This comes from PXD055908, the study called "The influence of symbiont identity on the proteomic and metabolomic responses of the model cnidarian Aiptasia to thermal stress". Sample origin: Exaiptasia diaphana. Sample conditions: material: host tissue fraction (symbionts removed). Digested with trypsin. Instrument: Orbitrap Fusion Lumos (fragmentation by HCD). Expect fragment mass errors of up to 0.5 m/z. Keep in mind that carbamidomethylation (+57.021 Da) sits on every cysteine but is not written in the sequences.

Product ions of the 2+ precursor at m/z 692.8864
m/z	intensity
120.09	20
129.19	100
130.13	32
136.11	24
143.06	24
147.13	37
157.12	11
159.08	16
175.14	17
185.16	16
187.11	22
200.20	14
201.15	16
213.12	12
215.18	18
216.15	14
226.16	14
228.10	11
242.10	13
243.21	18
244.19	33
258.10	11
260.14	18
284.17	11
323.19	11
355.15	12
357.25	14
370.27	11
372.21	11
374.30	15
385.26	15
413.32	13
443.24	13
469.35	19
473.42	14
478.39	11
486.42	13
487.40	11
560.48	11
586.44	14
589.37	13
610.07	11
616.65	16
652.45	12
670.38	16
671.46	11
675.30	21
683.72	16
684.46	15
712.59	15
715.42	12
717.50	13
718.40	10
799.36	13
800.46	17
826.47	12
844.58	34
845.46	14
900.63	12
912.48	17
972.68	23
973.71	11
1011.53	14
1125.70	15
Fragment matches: [(147.13, "y1 +K"), (260.14, "y2 +L"), (374.30, "y3 +N"), (473.42, "y4 +V"), (586.44, "y5 +I"), (715.42, "y6 +E"), (844.58, "y7 +E"), (972.68, "y8 +K"), (413.32, "b4"), (670.38, "b6 +KE"), (799.36, "b7 +E"), (912.48, "b8 +I"), (1011.53, "b9 +V"), (1125.70, "b10 +N"), (129.19, "y1-H2O"), (243.21, "y2-NH3"), (357.25, "y3-NH3"), (826.47, "y7-H2O"), (652.45, "b6-H2O"), (385.26, "a4"), (845.46, "y7 iso1"), (973.71, "y8 iso1")]
Top hit: [Gln->pyro-Glu]-QSTLKEEIVNLK
Match confidence: firm, 99%
Modified residues: cyclisation to pyroglutamate on the N-terminus
Molecular formula: C61H105N15O21
Precursor mass error: -1.9 ppm
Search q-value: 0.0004
Protein: Rootletin-like coiled-coil domain-containing protein (A0A913X998)
Organism: Exaiptasia diaphana
Residues whose order the peaks leave open: Q1-L4